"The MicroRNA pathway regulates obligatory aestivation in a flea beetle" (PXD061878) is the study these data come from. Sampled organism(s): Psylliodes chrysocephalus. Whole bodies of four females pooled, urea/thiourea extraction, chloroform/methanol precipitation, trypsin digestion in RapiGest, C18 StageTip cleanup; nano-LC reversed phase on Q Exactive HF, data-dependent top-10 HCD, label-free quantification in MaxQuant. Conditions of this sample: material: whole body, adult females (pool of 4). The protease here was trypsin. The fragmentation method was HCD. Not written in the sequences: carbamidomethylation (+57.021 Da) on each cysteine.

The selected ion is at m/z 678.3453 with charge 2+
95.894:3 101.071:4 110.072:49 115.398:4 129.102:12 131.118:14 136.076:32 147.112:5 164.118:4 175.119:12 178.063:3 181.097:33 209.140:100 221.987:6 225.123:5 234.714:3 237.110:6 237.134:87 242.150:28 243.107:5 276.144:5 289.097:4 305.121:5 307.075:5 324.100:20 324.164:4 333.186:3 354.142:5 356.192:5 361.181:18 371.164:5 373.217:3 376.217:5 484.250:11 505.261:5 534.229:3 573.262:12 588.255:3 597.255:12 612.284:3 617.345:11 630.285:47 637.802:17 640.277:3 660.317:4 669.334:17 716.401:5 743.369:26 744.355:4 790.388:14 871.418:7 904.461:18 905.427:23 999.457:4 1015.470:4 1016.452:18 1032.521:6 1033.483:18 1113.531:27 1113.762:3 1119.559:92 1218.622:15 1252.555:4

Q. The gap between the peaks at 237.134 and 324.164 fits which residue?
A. The gap amounts to 87.030; the matching residue is serine (S) at residue mass 87.032.

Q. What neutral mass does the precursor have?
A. Taking the proton mass 1.00728 off the m/z and then multiplying by 2 gives 1354.676 Da.

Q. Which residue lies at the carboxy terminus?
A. Arginine (R)

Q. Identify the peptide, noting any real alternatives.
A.
- HVSQGMVGQVSAR 0.99

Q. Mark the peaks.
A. 209.140 (a2), 1119.559 (y11), 237.134 (b2), 110.072 (immonium H), 361.181 (b7-H2O(2+)), 904.461 (y9), 669.334 (parent-H2O(2+)), 1218.622 (y12), 175.119 (y1), 617.345 (y6), 1032.521 (y10), 716.401 (y7), 101.071 (immonium Q), 324.164 (b3), 640.277 (b6), 333.186 (y3)

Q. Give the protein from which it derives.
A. RuvB-like helicase (PSYICH_LOCUS12951, A0A9P0GEB5), residues 40 to 52.